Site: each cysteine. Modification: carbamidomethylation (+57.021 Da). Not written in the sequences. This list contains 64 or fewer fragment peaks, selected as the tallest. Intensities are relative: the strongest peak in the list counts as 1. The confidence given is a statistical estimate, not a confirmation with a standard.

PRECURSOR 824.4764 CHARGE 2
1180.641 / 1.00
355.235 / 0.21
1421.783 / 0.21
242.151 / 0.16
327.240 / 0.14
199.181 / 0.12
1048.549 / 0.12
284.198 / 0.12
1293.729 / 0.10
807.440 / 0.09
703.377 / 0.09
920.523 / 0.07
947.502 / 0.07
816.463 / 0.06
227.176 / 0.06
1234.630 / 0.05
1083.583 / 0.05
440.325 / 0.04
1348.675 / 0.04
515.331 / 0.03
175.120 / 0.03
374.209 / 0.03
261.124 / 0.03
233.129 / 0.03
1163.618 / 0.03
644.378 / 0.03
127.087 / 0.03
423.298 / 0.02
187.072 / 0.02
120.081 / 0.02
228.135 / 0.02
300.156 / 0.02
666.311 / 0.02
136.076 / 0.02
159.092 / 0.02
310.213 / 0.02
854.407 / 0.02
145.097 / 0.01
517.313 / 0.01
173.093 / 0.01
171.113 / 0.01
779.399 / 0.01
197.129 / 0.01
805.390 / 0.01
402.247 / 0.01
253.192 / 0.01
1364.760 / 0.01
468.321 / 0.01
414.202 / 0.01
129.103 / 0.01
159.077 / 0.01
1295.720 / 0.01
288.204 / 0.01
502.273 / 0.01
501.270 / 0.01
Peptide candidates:
  IIGALPYLYEINLR - 99%
Formula: C79H126N18O20 | Calculated monoisotopic mass: 1646.9396 Da | Precursor mass error: -0.8 ppm | Explained intensity: 79% | Bonds covered: 12 of 13 | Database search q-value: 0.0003 | Residues the ladder does not order: none
Fragment matches:
136.076  Y immonium
171.113  int. IG
175.120  y(1)
199.181  a(2)
227.176  b(2)
228.135  int. IN
233.129  int. PY-CO
242.151  int. IGA
261.124  int. PY
284.198  b(3)
288.204  y(2)
327.240  a(4)
355.235  b(4)
374.209  int. LPY
402.247  y(3)
440.325  a(5)
468.321  b(5)
515.331  y(4)
644.378  y(5)
666.311  int. PYLYE
779.399  int. PYLYEI
807.440  y(6)
920.523  y(7)
1083.583  y(8)
1163.618  y(9)-NH3
1180.641  y(9)
1293.729  y(10)
1364.760  y(11)
1421.783  y(12)

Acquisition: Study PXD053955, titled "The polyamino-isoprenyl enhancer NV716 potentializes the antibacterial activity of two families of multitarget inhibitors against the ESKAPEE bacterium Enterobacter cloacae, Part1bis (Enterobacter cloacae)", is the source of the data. Organism(s): Enterobacter cloacae. Sample details: strain: ATCC 23355; material: cell lysate; extract: streptavidin enrichment of click-labelled proteins. Proteolytic enzyme: trypsin. The data come from Q Exactive Plus. These are deconvoluted peaks, so an ion of higher charge, the precursor included, can appear at its 1+ m/z.